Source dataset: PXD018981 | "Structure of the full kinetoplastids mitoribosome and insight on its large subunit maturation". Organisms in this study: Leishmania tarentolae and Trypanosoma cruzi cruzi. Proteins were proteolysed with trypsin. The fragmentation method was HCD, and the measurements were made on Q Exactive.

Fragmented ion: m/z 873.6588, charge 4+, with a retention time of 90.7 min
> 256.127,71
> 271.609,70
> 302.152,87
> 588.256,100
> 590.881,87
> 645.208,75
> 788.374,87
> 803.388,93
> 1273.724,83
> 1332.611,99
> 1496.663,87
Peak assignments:
302.15	b3
588.26	y4
788.37	y6
1332.61	y11
1496.66	b16-NH3
Hits:
1) AMVSSGGGGVTSEHKQQNQLYALDNMSIEM[Oxidation]HR - 60%
Observed mass: 3490.606 Da